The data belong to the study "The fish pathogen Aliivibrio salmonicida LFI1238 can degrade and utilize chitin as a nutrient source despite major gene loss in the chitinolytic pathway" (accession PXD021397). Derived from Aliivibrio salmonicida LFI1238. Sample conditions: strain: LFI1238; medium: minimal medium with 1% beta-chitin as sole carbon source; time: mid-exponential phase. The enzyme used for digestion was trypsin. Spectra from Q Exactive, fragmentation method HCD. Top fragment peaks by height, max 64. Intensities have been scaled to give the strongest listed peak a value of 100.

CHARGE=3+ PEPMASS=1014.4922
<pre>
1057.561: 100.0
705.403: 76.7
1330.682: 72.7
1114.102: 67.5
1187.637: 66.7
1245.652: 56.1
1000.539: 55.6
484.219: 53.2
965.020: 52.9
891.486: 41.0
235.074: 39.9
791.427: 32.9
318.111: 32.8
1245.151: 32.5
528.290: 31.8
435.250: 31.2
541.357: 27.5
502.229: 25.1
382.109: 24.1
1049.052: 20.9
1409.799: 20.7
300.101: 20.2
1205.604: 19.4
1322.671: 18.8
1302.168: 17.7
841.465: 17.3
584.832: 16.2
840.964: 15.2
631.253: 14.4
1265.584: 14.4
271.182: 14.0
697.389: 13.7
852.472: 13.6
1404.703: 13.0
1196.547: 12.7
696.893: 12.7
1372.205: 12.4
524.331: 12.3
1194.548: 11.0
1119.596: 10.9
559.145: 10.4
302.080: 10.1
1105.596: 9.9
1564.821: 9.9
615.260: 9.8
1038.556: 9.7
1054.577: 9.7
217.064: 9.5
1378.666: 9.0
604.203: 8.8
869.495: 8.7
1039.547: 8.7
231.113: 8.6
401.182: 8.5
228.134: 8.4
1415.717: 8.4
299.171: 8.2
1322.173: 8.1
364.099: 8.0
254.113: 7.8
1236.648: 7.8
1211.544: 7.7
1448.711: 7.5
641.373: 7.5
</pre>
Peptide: M(ox)SM(ox)GNDFLNAFTVGDQLLWGAAEPLRR (firm)
Modified residues: oxidation on M1 and oxidation on M3
Theoretical neutral mass: 3040.4535 Da
Intensity explained: 78%
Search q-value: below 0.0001
Protein: Aspartate-semialdehyde dehydrogenase (asd, B6EIH6)
Location: 335-361
Protein's organism: Aliivibrio salmonicida
Stretches of unproven order: M1-S2, G14-D15, G20-E23, P24-R27
What each peak is: 1057.561 (y19(2+)), 705.403 (y12(2+)), 1330.682 (y24(2+)), 1114.102 (y20(2+)), 1187.637 (y21(2+)), 1245.652 (y22(2+) iso1), 1000.539 (y18(2+)), 965.020 (y17(2+)), 891.486 (y16(2+)), 235.074 (b2), 791.427 (y14(2+)), 318.111 (b3-64), 1245.151 (y22(2+)), 528.290 (y9(2+)), 435.250 (y8(2+)), 541.357 (y4), 382.109 (b3), 1049.052 (y19-17(2+)), 1409.799 (y12), 1322.671 (y24-17(2+) iso1), 1302.168 (y23(2+)), 841.465 (y15(2+) iso1), 584.832 (y10(2+)), 840.964 (y15(2+)), 271.182 (y4(2+)), 697.389 (y12-17(2+) iso1), 852.472 (y8-17), 696.893 (y12-17(2+)), 524.331 (y4-17), 1105.596 (y20-17(2+)), 1564.821 (y14-17), 1038.556 (y9-17), 217.064 (b2-18), 604.203 (b6-64), 869.495 (y8), 228.134 (internal LN), 299.171 (internal LNA), 1322.173 (y24-17(2+)), 364.099 (b3-18), 641.373 (y11(2+))